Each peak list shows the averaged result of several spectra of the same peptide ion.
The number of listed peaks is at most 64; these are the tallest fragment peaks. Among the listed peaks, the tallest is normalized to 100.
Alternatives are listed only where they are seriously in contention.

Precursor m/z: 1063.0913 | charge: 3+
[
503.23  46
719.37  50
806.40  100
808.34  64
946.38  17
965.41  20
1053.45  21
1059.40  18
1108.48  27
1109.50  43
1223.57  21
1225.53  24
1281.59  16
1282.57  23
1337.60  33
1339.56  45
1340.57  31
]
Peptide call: NASNDGSEGMLGAGTGMDANGGN(deam)GNMSSEEQAR
Probability: 0.45
Other candidates: NASNDGSEGMLGAGTGMDANGGNGN(deam)MSSEEQAR (confidence 0.10); anything else (confidence 0.45)
The doubt is over which residue is modified.
Matched peaks, assuming the first:
[
503.23  46 y4
719.37  50 y6
806.40  100 y7
808.34  64 ?
946.38  17 b10-NH3
965.41  20 ?
1053.45  21 ?
1059.40  18 b11-NH3
1108.48  27 y10
1109.50  43 ?
1223.57  21 y11
1225.53  24 ?
1281.59  16 ?
1282.57  23 ?
1337.60  33 y13
1339.56  45 ?
1340.57  31 ?
]

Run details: The sample under study is from Escherichia coli. The experiment used HCD for fragmentation. Fragment tolerance: 0.5 m/z.